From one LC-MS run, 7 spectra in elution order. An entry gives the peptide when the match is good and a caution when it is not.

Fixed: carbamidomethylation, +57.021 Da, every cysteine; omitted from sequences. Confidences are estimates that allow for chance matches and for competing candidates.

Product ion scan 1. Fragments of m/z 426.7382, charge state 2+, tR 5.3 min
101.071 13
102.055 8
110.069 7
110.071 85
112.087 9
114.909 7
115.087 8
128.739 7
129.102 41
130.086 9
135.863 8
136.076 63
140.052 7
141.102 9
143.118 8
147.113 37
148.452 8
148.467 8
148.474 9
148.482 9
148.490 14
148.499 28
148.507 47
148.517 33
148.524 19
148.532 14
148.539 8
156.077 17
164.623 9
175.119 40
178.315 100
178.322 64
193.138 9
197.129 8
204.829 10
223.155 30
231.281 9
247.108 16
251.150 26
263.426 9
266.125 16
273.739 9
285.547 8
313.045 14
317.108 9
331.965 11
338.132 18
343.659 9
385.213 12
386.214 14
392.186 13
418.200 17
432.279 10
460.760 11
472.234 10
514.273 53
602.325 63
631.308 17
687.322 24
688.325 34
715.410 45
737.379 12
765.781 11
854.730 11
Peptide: unknown
Observed mass: 851.462 Da

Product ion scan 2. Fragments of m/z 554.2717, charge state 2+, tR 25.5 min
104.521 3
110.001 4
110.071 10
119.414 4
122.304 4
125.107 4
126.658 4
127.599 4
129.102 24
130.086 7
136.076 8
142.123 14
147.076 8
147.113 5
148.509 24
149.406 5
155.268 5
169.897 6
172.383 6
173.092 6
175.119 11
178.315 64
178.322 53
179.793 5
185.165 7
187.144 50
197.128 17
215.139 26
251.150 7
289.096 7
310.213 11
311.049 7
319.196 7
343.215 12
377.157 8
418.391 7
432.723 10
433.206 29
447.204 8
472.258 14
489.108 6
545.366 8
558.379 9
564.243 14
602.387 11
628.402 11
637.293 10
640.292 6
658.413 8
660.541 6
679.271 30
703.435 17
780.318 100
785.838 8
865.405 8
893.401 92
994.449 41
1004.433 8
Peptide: LTLTDCQEK, near certain, 98%
Modifications: only the fixed ones; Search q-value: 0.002; Observed mass: 1106.529 Da
Matched peaks:
y1+ 147.113
y4+ 564.243
y5+ 679.271
y6+ 780.318
y7+ 893.401
y7++ 447.204
y8+ 994.449
b2+ 215.139
y1-H2O+ 129.102
y1-NH3+ 130.086
b2-H2O+ 197.128
b3-H2O+ 310.213
a2+ 187.144
int(CQ) 289.096

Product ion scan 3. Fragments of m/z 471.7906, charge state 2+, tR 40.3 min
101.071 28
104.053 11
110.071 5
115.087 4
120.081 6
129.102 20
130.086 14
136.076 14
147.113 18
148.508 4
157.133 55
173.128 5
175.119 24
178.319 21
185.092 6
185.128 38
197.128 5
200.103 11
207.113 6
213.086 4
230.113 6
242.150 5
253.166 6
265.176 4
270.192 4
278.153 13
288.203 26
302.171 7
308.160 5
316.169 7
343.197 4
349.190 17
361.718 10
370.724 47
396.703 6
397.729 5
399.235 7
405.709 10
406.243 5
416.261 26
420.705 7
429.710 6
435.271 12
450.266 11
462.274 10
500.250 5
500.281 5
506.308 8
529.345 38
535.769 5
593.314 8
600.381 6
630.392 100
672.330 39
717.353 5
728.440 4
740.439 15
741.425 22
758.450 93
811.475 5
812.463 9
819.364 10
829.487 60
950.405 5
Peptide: LAQTLQLR, near certain, 98%
Modifications: none; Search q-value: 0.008; Observed mass: 941.567 Da
Matched peaks:
y1+ 175.119
y2+ 288.203
y3+ 416.261
y4+ 529.345
y4++ 265.176
y5+ 630.392
y6+ 758.450
y7+ 829.487
b2+ 185.128
y3-NH3+ 399.235
y6-H2O+ 740.439
y6-NH3+ 741.425
y6-H2O++ 370.724
y7-H2O+ 811.475
y7-NH3+ 812.463
y7-H2O++ 406.243
a2+ 157.133
int(AQ) 200.103
int(QT) 230.113
int(LQ) 242.150
int(QTL) 343.197
Imm-Q 101.071
Another precursor seems to contribute: LRTEGDM(+15.99)MLAMK, charge 3, m/z 471.23; its peaks: y1+ 147.113, b2+ 270.192, y2+ 278.153, y3+ 349.190, y4+ 462.274, b4+ 500.281, y5+ 593.314, b6+ 672.330, b7+ 819.364, b8+ 950.405

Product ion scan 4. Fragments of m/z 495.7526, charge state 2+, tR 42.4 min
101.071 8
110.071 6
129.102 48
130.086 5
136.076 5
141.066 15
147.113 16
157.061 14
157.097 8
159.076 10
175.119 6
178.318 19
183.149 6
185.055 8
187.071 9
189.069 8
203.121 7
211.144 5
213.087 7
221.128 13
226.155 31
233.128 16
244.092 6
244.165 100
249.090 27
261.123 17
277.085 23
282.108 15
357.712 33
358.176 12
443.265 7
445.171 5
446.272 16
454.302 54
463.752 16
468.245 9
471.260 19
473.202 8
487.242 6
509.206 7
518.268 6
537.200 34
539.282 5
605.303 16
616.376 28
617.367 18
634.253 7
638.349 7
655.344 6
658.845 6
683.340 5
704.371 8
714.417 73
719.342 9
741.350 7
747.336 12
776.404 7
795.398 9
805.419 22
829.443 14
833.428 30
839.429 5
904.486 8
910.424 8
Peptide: no peptide assigned
Observed mass: 989.491 Da

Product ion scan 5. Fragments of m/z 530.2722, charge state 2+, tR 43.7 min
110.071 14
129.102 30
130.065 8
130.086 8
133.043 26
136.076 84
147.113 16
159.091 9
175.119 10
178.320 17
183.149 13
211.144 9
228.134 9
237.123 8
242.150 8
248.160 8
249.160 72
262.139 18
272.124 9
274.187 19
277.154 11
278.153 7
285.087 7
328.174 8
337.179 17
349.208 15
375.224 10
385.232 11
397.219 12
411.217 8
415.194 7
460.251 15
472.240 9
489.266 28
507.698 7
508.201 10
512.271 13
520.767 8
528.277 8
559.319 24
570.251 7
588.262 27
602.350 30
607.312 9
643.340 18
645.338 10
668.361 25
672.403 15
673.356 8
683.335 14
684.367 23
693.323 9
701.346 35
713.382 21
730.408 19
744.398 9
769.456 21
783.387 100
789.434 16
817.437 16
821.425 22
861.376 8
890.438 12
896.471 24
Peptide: YLDGVYTTK, near certain, 98%
Modifications: none; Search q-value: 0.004; Observed mass: 1058.530 Da
Matched peaks:
y1+ 147.113
y2+ 248.160
y3+ 349.208
y4+ 512.271
y6+ 668.361
y7+ 783.387
y8+ 896.471
b2+ 277.154
y1-H2O+ 129.102
y1-NH3+ 130.086
b6-H2O+ 693.323
a2+ 249.160
int(DGV) 272.124
Imm-Y 136.076

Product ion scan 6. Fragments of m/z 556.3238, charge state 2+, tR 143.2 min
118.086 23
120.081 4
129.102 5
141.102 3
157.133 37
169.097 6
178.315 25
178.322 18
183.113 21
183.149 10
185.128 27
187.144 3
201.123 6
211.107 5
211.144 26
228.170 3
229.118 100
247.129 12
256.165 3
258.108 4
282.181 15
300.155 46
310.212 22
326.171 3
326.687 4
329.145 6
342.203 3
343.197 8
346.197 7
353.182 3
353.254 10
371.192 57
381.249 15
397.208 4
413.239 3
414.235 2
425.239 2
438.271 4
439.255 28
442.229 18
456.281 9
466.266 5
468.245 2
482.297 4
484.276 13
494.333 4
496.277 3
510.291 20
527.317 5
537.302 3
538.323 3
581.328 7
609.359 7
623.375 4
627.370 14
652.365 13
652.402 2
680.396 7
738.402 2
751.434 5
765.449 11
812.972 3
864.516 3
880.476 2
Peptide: unidentified
Observed mass: 1110.633 Da

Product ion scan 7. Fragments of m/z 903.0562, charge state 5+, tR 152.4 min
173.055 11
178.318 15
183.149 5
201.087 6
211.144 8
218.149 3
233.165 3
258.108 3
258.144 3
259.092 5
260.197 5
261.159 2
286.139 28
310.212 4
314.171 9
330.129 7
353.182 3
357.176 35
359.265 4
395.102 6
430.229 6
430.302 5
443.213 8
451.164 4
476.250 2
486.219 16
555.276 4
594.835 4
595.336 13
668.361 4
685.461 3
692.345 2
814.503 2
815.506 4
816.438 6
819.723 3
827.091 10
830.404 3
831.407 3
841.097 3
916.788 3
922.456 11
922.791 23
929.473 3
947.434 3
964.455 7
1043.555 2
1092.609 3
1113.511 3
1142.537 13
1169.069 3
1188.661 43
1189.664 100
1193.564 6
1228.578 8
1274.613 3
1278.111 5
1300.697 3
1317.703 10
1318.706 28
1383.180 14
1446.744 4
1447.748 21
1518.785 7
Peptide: FINTM(+15.99)TQQPTVEQLVPLVATPDQELKHHWDYLYEPDAK, toss-up, 60%
Observed mass: 4510.245 Da
Matched peaks:
y2+ 218.149
y4+ 430.229
y9+ 1113.511
y18++ 1142.537
y20++ 1228.578
y21++ 1278.111
y23++ 1383.180
y23+++ 922.456
b2+ 261.159
b4+ 476.250
a2+ 233.165
y23+++ isotope 922.791

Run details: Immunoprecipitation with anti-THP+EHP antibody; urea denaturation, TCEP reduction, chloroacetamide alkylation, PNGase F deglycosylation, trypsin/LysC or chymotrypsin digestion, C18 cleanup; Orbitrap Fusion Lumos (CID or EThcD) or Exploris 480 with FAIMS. The sample: organism: Homo sapiens; method: Orbitrap Fusion Lumos, trypsin digest, EThcD. Cleavage enzyme: trypsin. Frag. method: HCD.